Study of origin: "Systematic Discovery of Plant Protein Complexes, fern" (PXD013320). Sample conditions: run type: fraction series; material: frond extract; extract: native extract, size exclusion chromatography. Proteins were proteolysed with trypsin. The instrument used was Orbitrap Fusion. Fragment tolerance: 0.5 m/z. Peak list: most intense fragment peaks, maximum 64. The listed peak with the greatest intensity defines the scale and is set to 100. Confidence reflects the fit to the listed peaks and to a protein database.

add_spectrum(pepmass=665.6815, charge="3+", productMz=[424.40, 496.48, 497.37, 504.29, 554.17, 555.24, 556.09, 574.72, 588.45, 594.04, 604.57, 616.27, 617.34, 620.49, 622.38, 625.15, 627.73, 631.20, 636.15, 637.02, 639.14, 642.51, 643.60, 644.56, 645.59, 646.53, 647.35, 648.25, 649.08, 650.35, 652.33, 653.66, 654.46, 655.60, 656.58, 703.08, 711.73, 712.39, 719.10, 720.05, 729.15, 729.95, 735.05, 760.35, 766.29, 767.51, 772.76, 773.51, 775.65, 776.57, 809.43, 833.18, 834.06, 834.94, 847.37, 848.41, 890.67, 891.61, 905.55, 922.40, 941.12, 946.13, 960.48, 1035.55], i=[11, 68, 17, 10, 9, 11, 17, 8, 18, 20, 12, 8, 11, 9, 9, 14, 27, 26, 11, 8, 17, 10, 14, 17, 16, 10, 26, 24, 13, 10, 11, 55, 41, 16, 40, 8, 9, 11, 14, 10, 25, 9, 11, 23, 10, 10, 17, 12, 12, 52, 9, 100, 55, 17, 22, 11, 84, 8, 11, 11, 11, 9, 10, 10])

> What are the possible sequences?
NTDIEHVLILSGDHLYR, very likely, 90%; or NSEIEHVIILSGDHLYR, long shot, 5%
Different peptides fit this precursor.

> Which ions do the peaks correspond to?
833.18 y14^2 | 890.67 y15^2 | 776.57 y13^2 | 760.35 y6 | 847.37 y7 | 594.04 y10^2 or y15^3 | 588.45 y4 | 643.60 y11^2 | 848.41 y7 M+1 | 922.40 b8 | 941.12 y16^2 | 555.24 b5-H2O | 960.48 y8 | 1035.55 b9 | 809.43 b7 | 574.72 b10^2